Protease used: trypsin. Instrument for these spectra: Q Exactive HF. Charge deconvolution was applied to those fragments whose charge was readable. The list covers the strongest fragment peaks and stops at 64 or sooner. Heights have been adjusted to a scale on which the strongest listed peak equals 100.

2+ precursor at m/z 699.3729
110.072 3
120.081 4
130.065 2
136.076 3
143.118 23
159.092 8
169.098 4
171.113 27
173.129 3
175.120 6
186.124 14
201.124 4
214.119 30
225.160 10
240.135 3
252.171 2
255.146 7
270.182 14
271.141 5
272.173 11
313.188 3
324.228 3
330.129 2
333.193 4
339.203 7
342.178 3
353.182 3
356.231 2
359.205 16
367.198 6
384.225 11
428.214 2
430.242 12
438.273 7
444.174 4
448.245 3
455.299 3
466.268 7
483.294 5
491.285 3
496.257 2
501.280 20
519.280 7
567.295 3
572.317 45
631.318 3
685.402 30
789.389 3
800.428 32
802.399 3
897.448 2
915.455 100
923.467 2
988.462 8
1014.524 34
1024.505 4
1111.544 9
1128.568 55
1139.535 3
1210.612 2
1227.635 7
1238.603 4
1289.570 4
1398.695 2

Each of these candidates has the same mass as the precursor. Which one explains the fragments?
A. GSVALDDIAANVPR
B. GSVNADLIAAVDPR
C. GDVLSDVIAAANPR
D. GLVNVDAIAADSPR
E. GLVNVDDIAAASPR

Candidate E. For the b and y ions, the match counts are 2 for A, 2 for B, 2 for C, 12 for D and 16 for E.

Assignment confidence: near certain
Ion assignments: 143.12 [a2] | 171.11 [b2] | 175.12 [y1] | 186.12 [int(VN-CO)] | 214.12 [int(VN)] | 252.17 [b3-H2O] | 255.15 [y2-NH3] | 270.18 [b3] | 272.17 [y2] | 313.19 [int(VNV)] | 330.13 [int(VDD)] | 342.18 [y3-NH3] | 356.23 [a4] | 359.21 [y3] | 367.20 [b4-NH3] | 384.23 [b4] | 428.21 [int(VNVD)] | 430.24 [y4] | 444.17 [int(NVDD)] | 455.30 [a5] | 466.27 [b5-NH3] | 483.29 [b5] | 501.28 [y5] | 572.32 [y6] | 685.40 [y7] | 800.43 [y8] | 897.45 [y9-H2O] | 915.46 [y9] | 1014.52 [y10] | 1111.54 [y11-NH3] | 1128.57 [y11] | 1210.61 [y12-NH3] | 1227.64 [y12]